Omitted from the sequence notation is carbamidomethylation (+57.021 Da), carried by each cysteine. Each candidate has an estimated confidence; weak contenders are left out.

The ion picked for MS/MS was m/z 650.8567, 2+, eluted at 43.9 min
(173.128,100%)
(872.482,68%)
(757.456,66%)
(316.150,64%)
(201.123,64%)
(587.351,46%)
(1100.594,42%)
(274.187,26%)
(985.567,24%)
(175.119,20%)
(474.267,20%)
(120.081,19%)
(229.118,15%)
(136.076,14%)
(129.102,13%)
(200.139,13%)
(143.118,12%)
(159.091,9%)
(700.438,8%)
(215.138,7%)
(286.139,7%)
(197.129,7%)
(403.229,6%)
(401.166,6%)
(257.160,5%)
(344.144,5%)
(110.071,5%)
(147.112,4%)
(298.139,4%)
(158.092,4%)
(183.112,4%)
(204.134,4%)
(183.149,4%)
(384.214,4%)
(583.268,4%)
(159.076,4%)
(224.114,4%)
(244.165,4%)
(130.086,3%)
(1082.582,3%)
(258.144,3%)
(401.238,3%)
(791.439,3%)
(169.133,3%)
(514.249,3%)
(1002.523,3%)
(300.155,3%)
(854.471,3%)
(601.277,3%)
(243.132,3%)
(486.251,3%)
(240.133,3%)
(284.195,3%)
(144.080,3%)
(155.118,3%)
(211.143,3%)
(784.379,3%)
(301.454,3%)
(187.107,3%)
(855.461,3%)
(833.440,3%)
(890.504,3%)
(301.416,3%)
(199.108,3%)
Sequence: SLDLDGIIAEVR - 0.99
Modified residues: none
Calculated mass: 1299.7034 Da
Mass error: -3.5 ppm
Intensity explained: 77%
Cleavages seen: 10 of 11
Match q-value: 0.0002
Organism: Equus caballus
Measured neutral mass: 1299.699 Da
Stretches of unproven order: S1-L2
Peak labels: 158.092 y1-17, 173.128 a2, 175.119 y1, 183.112 b2-18, 201.123 b2, 229.118 internal LD, 257.160 y2-17, 274.187 y2, 284.195 internal GII, 286.139 internal LDG, 298.139 b3-18, 300.155 internal AEV, 316.150 b3, 344.144 internal DLD, 401.166 internal DLDG, 403.229 y3, 474.267 y4, 583.268 b6-18, 587.351 y5, 601.277 b6, 700.438 y6, 757.456 y7, 854.471 y8-18, 855.461 y8-17, 872.482 y8, 985.567 y9, 1082.582 y10-18, 1100.594 y10

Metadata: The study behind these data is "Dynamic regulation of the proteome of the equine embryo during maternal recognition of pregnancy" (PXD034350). Species of origin: Equus caballus. Conditions of this sample: material: embryo (conceptus). For digestion, trypsin was used. Fragment spectra were generated by HCD and measured on Q Exactive HF.